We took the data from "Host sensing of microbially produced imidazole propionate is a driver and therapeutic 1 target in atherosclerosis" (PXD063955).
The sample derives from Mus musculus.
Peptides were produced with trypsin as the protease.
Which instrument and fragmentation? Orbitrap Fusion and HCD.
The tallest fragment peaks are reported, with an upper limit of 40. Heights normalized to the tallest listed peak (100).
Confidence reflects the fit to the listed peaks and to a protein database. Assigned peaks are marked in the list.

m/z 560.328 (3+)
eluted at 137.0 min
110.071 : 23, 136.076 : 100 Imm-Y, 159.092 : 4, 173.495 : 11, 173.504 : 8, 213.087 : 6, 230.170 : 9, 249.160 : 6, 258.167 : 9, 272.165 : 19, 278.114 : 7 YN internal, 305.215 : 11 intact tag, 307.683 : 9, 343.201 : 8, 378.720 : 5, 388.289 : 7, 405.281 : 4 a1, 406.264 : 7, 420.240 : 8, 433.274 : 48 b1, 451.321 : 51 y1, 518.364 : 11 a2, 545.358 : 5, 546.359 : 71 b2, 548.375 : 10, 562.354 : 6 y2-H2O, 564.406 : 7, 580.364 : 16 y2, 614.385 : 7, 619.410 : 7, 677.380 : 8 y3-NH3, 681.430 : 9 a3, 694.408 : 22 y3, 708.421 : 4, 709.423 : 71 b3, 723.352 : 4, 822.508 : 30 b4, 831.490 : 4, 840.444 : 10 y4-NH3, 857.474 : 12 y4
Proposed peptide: (tmtpro)-QIYIYNEK(tmtpro) (confident)
Molecular formula: C66[13C]14H125N13[15N]4O21
Share of listed intensity explained: 72%
Bond coverage: 7 of 7
From protein: Nuclear pore complex protein Nup93 (Nup93, Q8BJ71)
Organism: Mus musculus
Precursor neutral mass: 1677.962 Da
Order not fixed by the main ion series: none